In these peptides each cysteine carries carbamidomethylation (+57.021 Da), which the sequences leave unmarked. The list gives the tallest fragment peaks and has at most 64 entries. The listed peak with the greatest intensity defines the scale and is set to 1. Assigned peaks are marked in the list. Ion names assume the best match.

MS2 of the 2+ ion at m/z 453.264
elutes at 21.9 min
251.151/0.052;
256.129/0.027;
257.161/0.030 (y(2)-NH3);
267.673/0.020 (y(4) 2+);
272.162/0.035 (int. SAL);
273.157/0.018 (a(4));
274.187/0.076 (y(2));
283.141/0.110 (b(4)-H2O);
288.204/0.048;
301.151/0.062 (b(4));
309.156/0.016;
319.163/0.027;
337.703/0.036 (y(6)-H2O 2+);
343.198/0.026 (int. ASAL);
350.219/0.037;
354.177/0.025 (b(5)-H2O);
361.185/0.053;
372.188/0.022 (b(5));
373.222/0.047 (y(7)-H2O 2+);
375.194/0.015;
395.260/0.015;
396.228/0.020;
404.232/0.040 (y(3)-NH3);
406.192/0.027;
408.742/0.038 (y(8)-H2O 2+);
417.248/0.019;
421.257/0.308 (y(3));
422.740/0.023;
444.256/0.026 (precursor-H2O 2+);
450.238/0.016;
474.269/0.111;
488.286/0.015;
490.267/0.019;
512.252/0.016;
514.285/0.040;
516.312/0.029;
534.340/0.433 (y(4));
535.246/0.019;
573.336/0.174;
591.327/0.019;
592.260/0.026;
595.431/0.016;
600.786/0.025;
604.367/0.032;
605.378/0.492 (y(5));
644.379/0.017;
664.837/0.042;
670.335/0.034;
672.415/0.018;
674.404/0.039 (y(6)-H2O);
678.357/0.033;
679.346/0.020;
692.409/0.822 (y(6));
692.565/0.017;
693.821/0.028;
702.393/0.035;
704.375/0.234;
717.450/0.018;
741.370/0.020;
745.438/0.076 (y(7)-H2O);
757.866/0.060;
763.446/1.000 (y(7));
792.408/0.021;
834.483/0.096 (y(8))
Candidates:
1. AAASALFVR [very high]
Modified residues: none; Chemical formula: C41H68N12O11; Calculated monoisotopic mass: 904.5131 Da; Intensity explained: 72%; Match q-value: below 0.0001; Source protein: Uncharacterized protein (MXAN_2087, Q1DAK7); Precursor neutral mass: 904.513 Da

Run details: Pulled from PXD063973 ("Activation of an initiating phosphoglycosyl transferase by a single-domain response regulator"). The biological material was derived from Myxococcus xanthus DK 1622. The sample: strain: DK1622 background; material: cells. The enzyme used for digestion was trypsin. Precursors were fragmented using HCD; instrument: Orbitrap Exploris 480.